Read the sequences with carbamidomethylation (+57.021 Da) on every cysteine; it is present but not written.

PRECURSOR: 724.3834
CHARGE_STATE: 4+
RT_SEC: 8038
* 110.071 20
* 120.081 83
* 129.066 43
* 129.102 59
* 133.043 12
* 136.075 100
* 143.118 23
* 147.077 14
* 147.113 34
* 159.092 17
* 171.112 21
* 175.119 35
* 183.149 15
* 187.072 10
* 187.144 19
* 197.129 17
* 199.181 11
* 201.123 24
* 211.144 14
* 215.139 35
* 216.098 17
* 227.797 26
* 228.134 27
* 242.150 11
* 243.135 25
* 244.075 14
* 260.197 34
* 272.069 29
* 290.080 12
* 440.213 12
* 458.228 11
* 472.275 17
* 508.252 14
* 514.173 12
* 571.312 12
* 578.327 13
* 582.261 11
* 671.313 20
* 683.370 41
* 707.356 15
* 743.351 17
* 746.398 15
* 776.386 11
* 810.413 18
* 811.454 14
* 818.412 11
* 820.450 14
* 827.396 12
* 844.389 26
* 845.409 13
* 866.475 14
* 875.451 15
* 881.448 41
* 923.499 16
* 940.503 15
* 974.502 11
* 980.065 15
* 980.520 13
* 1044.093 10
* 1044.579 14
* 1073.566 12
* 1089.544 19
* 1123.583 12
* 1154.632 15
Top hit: ECANGYLELLDHVLLTLQ[Deamidated]KPNPDLK, probability 0.85
PTMs: deamidation on Q18; Formula: C129H208N32O41S; Calculated monoisotopic mass: 2893.4895 Da; Backbone bonds with an ion: 10 of 24; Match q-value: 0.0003; Organism: Mus musculus
Labelled peaks: 110.071 immonium H, 129.102 y1-H2O, 133.043 immonium C(cam), 136.075 immonium Y, 147.113 y1, 260.197 y2, 272.069 b2-H2O, 290.080 b2, 440.213 int. NPDL, 472.275 y4, 514.173 b5-H2O, 683.370 y6, 811.454 y7, 866.475 y15^2, 923.499 y8-NH3, 940.503 y8, 1044.093 y18^2, 1154.632 y10

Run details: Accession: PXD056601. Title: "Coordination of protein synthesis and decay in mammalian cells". The sample was prepared from Mus musculus. The study asks how changes in global protein synthesis rates alter protein degradation and dilution rates in mammalian cells. It combines live-cell imaging and modelling with label-free proteomics of mouse fibroblasts (NIH/3T3) and mouse embryonic stem cells (CGR8) treated with cycloheximide or DMSO vehicle. Proteolysis: trypsin. Run on Orbitrap Exploris 480, fragmented with HCD.